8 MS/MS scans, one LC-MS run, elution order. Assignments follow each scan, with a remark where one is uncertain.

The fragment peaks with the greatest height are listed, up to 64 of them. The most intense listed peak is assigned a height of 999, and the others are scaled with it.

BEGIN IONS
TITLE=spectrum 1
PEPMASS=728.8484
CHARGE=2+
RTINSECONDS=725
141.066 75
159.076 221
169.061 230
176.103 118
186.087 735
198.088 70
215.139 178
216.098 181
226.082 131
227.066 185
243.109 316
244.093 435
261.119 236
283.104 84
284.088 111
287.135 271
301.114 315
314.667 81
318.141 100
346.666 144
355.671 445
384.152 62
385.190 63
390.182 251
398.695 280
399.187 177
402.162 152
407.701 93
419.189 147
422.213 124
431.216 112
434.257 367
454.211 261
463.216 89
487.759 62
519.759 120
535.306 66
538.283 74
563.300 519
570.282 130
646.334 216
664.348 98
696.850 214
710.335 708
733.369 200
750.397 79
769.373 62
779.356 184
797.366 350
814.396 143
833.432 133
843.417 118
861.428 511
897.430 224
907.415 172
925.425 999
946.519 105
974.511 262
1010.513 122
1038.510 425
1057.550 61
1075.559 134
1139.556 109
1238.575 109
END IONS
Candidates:
- (+304.21)-EEM(+15.99)SQLTGQN 0.99
Modifications: a TMTpro tag on the N-terminus and oxidation on M3
Intensity explained: 58%
Measured neutral mass: 1455.682 Da
Fragment assignments:
m/z 243.109: y2-H2O+
m/z 244.093: y2-NH3+
m/z 261.119: y2+
m/z 287.135: int TGQ
m/z 301.114: y3-NH3+
m/z 318.141: y3+
m/z 402.162: y4-NH3+
m/z 419.189: y4+
m/z 434.257: b1+
m/z 535.306: a2+
m/z 563.300: b2+
m/z 646.334: b3-CH4SO+
m/z 696.850: prec-CH4SO++
m/z 710.335: b3+
m/z 733.369: b4-CH4SO+
m/z 769.373: a4+
m/z 779.356: b4-H2O+
m/z 797.366: b4+
m/z 861.428: b5-CH4SO+
m/z 897.430: a5+
m/z 907.415: b5-H2O+
m/z 925.425: b5+
m/z 974.511: b6-CH4SO+
m/z 1010.513: a6+
m/z 1038.510: b6+
m/z 1075.559: b7-CH4SO+
m/z 1139.556: b7+

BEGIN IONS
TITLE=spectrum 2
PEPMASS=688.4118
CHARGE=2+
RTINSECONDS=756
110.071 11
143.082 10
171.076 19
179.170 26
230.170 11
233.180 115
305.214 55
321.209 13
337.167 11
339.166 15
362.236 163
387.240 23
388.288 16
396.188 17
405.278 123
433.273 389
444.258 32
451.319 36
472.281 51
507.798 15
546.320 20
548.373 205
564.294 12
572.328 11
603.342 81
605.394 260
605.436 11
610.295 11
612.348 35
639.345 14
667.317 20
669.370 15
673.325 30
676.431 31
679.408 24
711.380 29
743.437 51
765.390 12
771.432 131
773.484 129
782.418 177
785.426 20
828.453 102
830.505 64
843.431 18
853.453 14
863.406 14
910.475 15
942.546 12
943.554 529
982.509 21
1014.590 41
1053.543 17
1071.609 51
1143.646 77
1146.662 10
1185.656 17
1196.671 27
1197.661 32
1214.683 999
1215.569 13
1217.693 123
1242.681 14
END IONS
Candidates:
- (+304.21)-GAP(+15.99)GPAGPK(+304.21) 0.90
Modifications: a TMTpro tag on the N-terminus, oxidation on P3 and a TMTpro tag on K9
Intensity explained: 55%
Organism: Mus musculus
Measured neutral mass: 1374.809 Da
Fragment assignments:
m/z 143.082: int P(+15.99)G-CO
m/z 171.076: int P(+15.99)G
m/z 305.214: intact tag
m/z 339.166: int AP(+15.99)GP
m/z 362.236: b1+
m/z 396.188: int P(+15.99)GPAG
m/z 405.278: a2+
m/z 433.273: b2+
m/z 451.319: y1+
m/z 472.281: y7++
m/z 507.798: y8++
m/z 546.320: b3+
m/z 548.373: y2+
m/z 603.342: b4+
m/z 605.394: y3+
m/z 676.431: y4+
m/z 679.408: prec-H2O++
m/z 743.437: a6+
m/z 771.432: b6+
m/z 773.484: y5+
m/z 828.453: b7+
m/z 830.505: y6+
m/z 943.554: y7+
m/z 1014.590: y8+

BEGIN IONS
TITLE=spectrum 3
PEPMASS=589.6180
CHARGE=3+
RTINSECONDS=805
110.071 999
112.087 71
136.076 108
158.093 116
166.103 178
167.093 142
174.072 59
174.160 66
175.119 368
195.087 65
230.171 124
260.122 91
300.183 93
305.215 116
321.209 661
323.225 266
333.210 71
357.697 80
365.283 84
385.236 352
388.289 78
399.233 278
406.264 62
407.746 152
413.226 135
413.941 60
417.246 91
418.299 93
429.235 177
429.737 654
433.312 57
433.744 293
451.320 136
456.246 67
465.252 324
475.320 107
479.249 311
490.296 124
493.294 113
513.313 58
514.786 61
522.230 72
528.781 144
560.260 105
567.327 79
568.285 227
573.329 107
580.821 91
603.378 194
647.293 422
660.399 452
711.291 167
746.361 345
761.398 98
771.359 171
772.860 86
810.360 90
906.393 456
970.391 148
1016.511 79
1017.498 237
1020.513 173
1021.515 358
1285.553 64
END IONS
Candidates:
- (+304.21)-IGQGHC(+57.02)VSGM(+15.99)GMGR 0.70
- (+304.21)-IGQGHC(+57.02)VSGMGM(+15.99)GR 0.30
Same sequence; the site is what is uncertain.
Organism: Mus musculus
Measured neutral mass: 1765.832 Da
Fragment assignments (first sequence):
m/z 110.071: immonium H
m/z 112.087: immonium R-NH3
m/z 158.093: y1-NH3+
m/z 175.119: y1+
m/z 305.215: intact tag
m/z 399.233: b5++
m/z 418.299: b1+
m/z 475.320: b2+
m/z 479.249: b6++
m/z 528.781: b7++
m/z 560.260: y6-CH4SO+
m/z 568.285: prec-CH4SO+++
m/z 603.378: b3+
m/z 647.293: y7-CH4SO+
m/z 660.399: b4+
m/z 711.291: y7+
m/z 746.361: y8-CH4SO+
m/z 810.360: y8+
m/z 906.393: y9-CH4SO+
m/z 970.391: y9+
m/z 1285.553: y13-CH4SO+

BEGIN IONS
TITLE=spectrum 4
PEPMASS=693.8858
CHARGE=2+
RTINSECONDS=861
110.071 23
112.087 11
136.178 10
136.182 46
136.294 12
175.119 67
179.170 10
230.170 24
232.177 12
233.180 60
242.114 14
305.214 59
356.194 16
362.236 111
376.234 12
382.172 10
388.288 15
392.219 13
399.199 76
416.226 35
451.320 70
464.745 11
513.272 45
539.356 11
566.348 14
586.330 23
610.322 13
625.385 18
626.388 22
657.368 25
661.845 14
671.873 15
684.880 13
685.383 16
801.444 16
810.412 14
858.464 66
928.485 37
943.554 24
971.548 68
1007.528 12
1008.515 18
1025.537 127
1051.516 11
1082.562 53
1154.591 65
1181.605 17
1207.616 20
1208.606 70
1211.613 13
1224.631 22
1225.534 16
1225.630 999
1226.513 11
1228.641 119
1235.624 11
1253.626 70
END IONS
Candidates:
- (+304.21)-GPP(+15.99)GTAGIP(+15.99)GAR 0.70
- anything else 0.30
Measured neutral mass: 1385.757 Da
Fragment assignments:
m/z 112.087: immonium R-NH3
m/z 175.119: y1+
m/z 242.114: int P(+15.99)GA
m/z 305.214: intact tag
m/z 362.236: b1+
m/z 399.199: y4-NH3+
m/z 416.226: y4+
m/z 464.745: y10++
m/z 513.272: y11++
m/z 586.330: y6+
m/z 657.368: y7+
m/z 684.880: prec-H2O++
m/z 685.383: prec-H2O++ 13C
m/z 801.444: b6+
m/z 858.464: b7+
m/z 928.485: y10+
m/z 943.554: a8+
m/z 971.548: b8+
m/z 1007.528: y11-H2O+
m/z 1008.515: y11-NH3+
m/z 1025.537: y11+

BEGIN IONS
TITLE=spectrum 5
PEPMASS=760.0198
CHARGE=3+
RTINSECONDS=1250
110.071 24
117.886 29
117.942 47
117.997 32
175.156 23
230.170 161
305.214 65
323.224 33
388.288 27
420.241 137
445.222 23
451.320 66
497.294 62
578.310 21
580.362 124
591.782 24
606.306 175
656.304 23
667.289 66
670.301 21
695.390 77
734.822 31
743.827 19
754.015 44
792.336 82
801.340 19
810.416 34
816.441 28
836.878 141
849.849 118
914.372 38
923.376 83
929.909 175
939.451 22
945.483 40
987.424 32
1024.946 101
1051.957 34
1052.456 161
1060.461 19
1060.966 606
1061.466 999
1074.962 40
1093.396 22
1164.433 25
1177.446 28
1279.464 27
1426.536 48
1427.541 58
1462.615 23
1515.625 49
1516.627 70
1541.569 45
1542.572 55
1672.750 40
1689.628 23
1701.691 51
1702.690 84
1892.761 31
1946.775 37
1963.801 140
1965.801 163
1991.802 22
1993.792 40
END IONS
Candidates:
- (+304.21)-DGEPIENEEEDDEK(+304.21) with a sodium ion in place of a proton (+21.982 Da) (unlocalised) 0.90
Organism: Mus musculus
Measured neutral mass: 2277.038 Da
Fragment assignments:
m/z 305.214: intact tag
m/z 420.241: b1+
m/z 451.320: y1+
m/z 578.310: a3+
m/z 580.362: y2+
m/z 606.306: b3+
m/z 667.289: y8++
m/z 695.390: y3+
m/z 754.015: prec-H2O+++
m/z 810.416: y4+
m/z 816.441: b5+
m/z 836.878: y11++
m/z 929.909: y13++
m/z 939.451: y5+
m/z 945.483: b6+
m/z 1462.615: y9+
m/z 1672.750: y11+

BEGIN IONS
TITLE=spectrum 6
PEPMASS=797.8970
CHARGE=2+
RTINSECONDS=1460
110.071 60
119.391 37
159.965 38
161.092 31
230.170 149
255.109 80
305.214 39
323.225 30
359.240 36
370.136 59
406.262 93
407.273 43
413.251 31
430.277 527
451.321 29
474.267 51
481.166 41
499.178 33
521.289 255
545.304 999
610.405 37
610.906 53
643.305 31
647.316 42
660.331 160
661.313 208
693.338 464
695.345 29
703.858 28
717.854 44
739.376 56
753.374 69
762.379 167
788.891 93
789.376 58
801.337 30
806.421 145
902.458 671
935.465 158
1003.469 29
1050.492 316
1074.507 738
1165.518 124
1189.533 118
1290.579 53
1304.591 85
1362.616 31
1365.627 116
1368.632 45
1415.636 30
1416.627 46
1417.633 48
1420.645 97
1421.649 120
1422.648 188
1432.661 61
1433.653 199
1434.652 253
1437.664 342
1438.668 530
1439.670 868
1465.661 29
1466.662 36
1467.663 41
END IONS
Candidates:
- (+304.21)-TDGDIEDDRLAA 0.99
Modifications: a TMTpro tag on the N-terminus
Intensity explained: 56%
Organism: Mus musculus
Measured neutral mass: 1593.779 Da
Fragment assignments:
m/z 161.092: y2+
m/z 305.214: intact tag
m/z 406.262: b1+
m/z 413.251: y4-NH3+
m/z 430.277: y4+
m/z 521.289: b2+
m/z 545.304: y5+
m/z 643.305: y6-NH3+
m/z 660.331: y6+
m/z 661.313: b9++
m/z 693.338: b4+
m/z 717.854: b10++
m/z 753.374: b11++
m/z 788.891: prec-H2O++
m/z 789.376: y7+
m/z 806.421: b5+
m/z 902.458: y8+
m/z 935.465: b6+
m/z 1050.492: b7+
m/z 1074.507: y10+
m/z 1165.518: b8+
m/z 1189.533: y11+
m/z 1304.591: b9-NH3+

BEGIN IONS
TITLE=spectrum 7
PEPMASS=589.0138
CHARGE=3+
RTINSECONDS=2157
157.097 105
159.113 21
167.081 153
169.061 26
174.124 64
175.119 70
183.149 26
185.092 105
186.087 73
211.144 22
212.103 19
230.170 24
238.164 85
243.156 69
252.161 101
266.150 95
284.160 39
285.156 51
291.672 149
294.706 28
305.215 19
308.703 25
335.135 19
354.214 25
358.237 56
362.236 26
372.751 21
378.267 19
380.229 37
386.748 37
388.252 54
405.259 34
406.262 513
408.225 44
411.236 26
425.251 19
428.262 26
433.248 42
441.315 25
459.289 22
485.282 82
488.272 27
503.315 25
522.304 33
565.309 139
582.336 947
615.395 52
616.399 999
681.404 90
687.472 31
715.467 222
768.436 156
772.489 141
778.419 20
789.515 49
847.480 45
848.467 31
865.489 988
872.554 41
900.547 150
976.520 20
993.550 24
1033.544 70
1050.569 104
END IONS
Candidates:
- (+304.21)-TPIVGQPSVPGGPVR 0.75
- anything else 0.25
Measured neutral mass: 1764.020 Da
Fragment assignments:
m/z 157.097: int VG
m/z 167.081: int PS-H2O
m/z 175.119: y1+
m/z 183.149: int PI-CO
m/z 185.092: int PS
m/z 186.087: int GQ
m/z 211.144: int PI
m/z 212.103: int PGG
m/z 266.150: int PSV-H2O
m/z 284.160: int PSV
m/z 285.156: int VGQ
m/z 291.672: y6++
m/z 305.215: intact tag
m/z 354.214: y3-NH3+
m/z 378.267: a1+
m/z 406.262: b1+
m/z 408.225: int PGGPV
m/z 411.236: y4-NH3+
m/z 428.262: y4+
m/z 433.248: y9++
m/z 485.282: y5+
m/z 488.272: y10-H2O++
m/z 503.315: b2+
m/z 565.309: y6-NH3+
m/z 582.336: y6+
m/z 616.399: b3+
m/z 681.404: y7+
m/z 687.472: a4+
m/z 715.467: b4+
m/z 768.436: y8+
m/z 772.489: b5+
m/z 847.480: y9-H2O+
m/z 848.467: y9-NH3+
m/z 865.489: y9+
m/z 872.554: a6+
m/z 900.547: b6+
m/z 976.520: y10-NH3+
m/z 993.550: y10+
m/z 1033.544: y11-NH3+
m/z 1050.569: y11+

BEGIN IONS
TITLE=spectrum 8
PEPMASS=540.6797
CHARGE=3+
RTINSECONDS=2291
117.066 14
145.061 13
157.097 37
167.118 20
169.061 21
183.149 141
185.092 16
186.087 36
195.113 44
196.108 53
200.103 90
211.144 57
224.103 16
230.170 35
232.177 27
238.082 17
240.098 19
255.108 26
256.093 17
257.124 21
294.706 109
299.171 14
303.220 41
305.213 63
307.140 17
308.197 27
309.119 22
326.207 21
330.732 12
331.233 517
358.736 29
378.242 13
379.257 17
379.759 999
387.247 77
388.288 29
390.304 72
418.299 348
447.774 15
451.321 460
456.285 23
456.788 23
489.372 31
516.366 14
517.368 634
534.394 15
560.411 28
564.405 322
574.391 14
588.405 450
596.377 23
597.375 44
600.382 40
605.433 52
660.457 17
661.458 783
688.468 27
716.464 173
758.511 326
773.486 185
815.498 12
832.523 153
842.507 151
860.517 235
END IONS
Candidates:
- (+304.21)-LVAQGSPPLK(+304.21) as its M+2 isotope 0.99
Modifications: a TMTpro tag on the N-terminus and a TMTpro tag on K10
Intensity explained: 88%
Organism: Mus musculus
Measured neutral mass: 1619.017 Da (M+2 peak)
Fragment assignments:
m/z 117.066: int GS-CO
m/z 145.061: int GS
m/z 157.097: int SP-CO
m/z 167.118: int PP-CO
m/z 183.149: int PL-CO
m/z 185.092: int SP
m/z 186.087: int QG
m/z 195.113: int PP
m/z 200.103: int AQ
m/z 211.144: int PL
m/z 257.124: int AQG
m/z 299.171: int VAQ
m/z 305.213: intact tag
m/z 308.197: int PPL
m/z 331.233: y3++
m/z 379.759: y4++
m/z 390.304: a1+
m/z 418.299: b1+
m/z 451.321: y1+
m/z 489.372: a2+
m/z 517.368: b2+
m/z 560.411: a3+
m/z 564.405: y2+
m/z 588.405: b3+
m/z 661.458: y3+
m/z 688.468: a4+
m/z 716.464: b4+
m/z 758.511: y4+
m/z 773.486: b5+
m/z 832.523: a6+
m/z 842.507: b6-H2O+
m/z 860.517: b6+

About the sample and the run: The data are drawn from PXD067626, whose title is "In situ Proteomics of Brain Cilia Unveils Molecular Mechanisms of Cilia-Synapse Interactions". The biological source of the sample is Mus musculus. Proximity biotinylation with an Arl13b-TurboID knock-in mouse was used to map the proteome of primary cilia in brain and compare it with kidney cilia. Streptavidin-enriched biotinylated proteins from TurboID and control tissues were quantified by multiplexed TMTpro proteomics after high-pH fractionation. Experimental condition: extract: streptavidin-enriched biotinylated proteins; fraction: fraction 1. Protein digestion was performed with trypsin. Fragmented by HCD.